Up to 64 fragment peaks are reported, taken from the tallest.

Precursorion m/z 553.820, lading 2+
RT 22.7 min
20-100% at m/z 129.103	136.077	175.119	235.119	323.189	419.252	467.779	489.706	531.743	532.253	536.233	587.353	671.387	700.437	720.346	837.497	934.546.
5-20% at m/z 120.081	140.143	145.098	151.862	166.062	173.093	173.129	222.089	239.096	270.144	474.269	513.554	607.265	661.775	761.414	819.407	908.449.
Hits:
#1 TAPHIIAVER: high
Modifications: none
Molecular formula: C49H83N15O14
Matched intensity: 53%
Bonds covered: 6 of 9
Peak labels: 467.779 = y8(2+); 700.437 = y6; 419.252 = y7(2+); 587.353 = y5; 235.119 = internal PH; 175.119 = y1; 934.546 = y8; 837.497 = y7; 173.093 = b2; 145.098 = a2; 474.269 = y4; 270.144 = b3

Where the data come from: The enzyme used for digestion was trypsin. Instrument: LTQ Orbitrap Elite; fragmentation: HCD.